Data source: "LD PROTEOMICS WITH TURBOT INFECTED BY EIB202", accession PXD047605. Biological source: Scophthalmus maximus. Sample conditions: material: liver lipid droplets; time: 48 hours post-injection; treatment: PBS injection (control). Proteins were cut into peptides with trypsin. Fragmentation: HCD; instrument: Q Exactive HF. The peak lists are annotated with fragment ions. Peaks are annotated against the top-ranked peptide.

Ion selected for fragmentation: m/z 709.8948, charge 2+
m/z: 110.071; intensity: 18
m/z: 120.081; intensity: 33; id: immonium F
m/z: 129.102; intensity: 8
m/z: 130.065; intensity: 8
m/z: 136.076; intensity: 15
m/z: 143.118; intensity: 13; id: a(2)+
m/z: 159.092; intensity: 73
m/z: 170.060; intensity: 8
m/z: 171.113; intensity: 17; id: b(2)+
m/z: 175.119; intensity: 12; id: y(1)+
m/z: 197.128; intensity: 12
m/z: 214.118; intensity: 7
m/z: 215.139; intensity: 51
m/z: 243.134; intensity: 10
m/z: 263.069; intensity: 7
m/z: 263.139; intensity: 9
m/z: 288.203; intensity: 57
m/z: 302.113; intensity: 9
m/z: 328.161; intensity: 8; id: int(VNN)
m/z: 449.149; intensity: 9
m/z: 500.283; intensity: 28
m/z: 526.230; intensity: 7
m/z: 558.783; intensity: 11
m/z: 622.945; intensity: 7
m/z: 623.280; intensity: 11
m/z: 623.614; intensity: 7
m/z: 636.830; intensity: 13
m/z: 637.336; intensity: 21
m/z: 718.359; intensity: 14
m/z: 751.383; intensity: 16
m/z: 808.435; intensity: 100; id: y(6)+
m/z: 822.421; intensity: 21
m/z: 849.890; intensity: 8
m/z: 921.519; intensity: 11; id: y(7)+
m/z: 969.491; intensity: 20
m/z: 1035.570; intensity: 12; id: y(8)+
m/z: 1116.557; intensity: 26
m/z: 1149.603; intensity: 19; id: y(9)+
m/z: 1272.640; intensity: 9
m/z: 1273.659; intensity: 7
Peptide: VAVNNIPLFEFR
Match probability: 0.99
PTMs: none
Formula: C67H103N17O17
Calculated monoisotopic mass: 1417.7718 Da
Mass error: +2.3 ppm
Probable second peptide in the scan: EIWDM[Oxidation]YGVFFANHPDLR (3+, m/z 709.33): 243.134 = b(2)+; 288.203 = y(2)+; 500.283 = y(4)+; 751.383 = y(6)+; 822.421 = y(7)+; 969.491 = y(8)+; 1116.557 = y(9)+; 1272.640 = y(11)+